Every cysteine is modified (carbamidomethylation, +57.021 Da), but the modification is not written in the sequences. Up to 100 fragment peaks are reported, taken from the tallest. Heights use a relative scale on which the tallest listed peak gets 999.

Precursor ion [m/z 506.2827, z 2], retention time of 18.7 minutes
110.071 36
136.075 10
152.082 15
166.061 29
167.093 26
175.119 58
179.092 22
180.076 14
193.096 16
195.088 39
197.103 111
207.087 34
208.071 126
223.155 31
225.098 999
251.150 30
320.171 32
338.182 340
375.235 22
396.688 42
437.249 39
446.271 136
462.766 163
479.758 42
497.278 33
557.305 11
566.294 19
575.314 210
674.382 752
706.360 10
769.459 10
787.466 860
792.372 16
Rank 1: SHIVEASIR 99%
Calculated monoisotopic mass: 1010.5509 Da; Mass error: -0.0 ppm; Share of listed intensity explained: 91%; Termini: one end was not made by the enzyme
What each peak is:
225.098	b2
787.466	y7
674.382	y6
338.182	b3
575.314	y5
462.766	y8^2
446.271	y4
197.103	a2
175.119	y1
437.249	b4
110.071	imm H
207.087	b2-H2O
497.278	parent-H2O^2
320.171	b3-H2O
223.155	internal HI-CO
251.150	internal HI
375.235	y3
566.294	b5
557.305	y5-H2O
769.459	y7-H2O

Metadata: Conditions of this sample: run type: standard; material: synthetic tryptic peptide pool. Instrument: Orbitrap Fusion ETD (fragmentation by HCD). Material: synthetic peptides.